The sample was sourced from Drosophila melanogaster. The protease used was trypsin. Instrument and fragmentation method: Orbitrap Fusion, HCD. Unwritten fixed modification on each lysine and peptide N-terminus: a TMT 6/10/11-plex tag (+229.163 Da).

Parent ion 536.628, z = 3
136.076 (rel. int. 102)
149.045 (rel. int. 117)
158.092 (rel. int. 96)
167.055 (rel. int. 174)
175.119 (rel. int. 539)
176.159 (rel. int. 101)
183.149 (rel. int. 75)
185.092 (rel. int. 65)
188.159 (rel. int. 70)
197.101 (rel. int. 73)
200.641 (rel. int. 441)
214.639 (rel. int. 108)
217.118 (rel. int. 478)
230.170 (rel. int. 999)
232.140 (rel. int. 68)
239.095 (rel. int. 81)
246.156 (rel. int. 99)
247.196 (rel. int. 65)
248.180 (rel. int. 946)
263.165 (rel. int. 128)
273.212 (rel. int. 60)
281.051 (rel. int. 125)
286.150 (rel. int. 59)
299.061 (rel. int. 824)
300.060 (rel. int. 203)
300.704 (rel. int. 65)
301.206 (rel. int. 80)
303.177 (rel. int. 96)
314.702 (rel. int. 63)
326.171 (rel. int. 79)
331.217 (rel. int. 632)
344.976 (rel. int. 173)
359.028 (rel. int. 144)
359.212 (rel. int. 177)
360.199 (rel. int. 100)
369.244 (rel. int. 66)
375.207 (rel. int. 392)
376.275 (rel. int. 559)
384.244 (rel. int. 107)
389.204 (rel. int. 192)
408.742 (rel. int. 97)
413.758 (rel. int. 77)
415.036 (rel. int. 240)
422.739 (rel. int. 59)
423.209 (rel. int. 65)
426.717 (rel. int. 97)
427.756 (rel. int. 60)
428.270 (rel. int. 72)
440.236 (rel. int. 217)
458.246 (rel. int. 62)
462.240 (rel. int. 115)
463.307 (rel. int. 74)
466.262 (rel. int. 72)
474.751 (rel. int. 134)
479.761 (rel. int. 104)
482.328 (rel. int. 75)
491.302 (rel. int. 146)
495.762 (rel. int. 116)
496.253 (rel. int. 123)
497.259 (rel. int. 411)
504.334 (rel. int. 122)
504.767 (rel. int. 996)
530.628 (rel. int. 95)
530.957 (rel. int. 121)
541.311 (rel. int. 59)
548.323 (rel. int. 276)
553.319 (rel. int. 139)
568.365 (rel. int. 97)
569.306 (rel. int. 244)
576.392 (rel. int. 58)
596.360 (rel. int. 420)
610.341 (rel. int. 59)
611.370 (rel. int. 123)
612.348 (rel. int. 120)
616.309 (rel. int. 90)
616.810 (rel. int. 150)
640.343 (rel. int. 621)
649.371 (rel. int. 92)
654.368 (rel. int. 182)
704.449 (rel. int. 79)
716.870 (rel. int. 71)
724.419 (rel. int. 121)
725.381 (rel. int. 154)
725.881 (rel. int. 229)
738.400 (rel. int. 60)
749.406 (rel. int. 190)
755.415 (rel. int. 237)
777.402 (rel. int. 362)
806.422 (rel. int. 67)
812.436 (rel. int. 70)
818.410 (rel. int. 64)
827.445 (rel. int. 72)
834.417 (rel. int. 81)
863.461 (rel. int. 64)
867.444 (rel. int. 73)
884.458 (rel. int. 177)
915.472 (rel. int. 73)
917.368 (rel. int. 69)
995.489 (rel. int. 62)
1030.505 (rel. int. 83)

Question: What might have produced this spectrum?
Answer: TPPAQETTLHQR
Est. probability: 0.99

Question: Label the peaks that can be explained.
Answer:
y1-NH3: 158.092
y1: 175.119
intact tag: 230.170
y2-NH3: 286.150
y2: 303.177
b1: 331.217
y3-NH3: 423.209
b2: 428.270
y3: 440.236
precursor-H2O³⁺: 530.628
precursor-NH3³⁺: 530.957
y4: 553.319
a4: 568.365
b4: 596.360
y5: 654.368
b5: 724.419
y6: 755.415
y7: 884.458
y8-NH3: 995.489

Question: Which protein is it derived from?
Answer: Uncharacterized protein, isoform G (CG31554, A0A0B4KGL2), residues 199 to 210 (shared; other genes: 2).